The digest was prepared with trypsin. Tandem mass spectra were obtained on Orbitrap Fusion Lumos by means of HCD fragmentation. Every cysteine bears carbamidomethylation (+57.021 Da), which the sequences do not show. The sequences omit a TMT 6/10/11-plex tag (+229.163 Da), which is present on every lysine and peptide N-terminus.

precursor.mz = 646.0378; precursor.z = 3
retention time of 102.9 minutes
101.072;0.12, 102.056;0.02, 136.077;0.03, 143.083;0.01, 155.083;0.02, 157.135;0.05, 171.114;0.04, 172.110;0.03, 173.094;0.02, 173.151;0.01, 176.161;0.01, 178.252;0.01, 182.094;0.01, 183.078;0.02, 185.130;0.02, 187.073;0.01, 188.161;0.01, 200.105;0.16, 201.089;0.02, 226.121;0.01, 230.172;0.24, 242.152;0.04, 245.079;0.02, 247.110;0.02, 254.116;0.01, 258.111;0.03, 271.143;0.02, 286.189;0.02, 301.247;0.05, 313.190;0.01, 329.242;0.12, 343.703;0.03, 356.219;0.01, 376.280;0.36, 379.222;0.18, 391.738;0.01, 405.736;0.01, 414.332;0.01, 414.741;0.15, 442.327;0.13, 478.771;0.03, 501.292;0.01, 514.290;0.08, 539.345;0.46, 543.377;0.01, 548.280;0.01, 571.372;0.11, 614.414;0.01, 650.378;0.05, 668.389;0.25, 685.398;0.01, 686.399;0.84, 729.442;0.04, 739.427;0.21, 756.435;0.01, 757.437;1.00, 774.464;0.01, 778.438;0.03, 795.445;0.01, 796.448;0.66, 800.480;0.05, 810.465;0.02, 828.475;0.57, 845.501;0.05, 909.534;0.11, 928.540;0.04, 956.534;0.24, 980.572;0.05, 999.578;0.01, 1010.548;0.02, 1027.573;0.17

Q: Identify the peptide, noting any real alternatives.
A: {"VIEDAAQAIGAEYK": "confident"}

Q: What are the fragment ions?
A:
- 101.072: Q immonium
- 102.056: E immonium
- 136.077: Y immonium
- 143.083: internal-AA
- 157.135: internal-AI-CO
- 171.114: internal-IG
- 172.110: internal-AQ-CO
- 173.094: internal-AE-CO
- 183.078: internal-AE-H2O
- 185.130: internal-AI
- 187.073: internal-DA
- 200.105: internal-AQ
- 201.089: internal-AE
- 230.172: intact tag
- 242.152: internal-AIG
- 245.079: internal-ED
- 258.111: internal-DAA
- 271.143: internal-AAQ
- 301.247: a1
- 313.190: internal-QAI
- 329.242: b1
- 376.280: y1
- 414.332: a2
- 442.327: b2
- 539.345: y2
- 543.377: a3
- 571.372: b3
- 650.378: y3-H2O
- 668.389: y3
- 686.399: b4
- 729.442: a5
- 739.427: y4
- 757.437: b5
- 778.438: y5-H2O
- 796.448: y5
- 800.480: a6
- 810.465: b6-H2O
- 828.475: b6
- 909.534: y6
- 928.540: a7
- 956.534: b7
- 980.572: y7
- 999.578: a8
- 1010.548: b8-NH3
- 1027.573: b8

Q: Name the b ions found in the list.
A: b1, b2, b3, b4, b5, b6, b7 and b8.

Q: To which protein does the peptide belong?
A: Glutamine--scyllo-inositol transaminase (Dhaf_4493, B8FWJ6), residues 154 to 167.

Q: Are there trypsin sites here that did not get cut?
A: It has none.

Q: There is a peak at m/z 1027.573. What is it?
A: m/z 1027.573 represents b8, namely the first 8 residues (VIEDAAQA), charge 1+.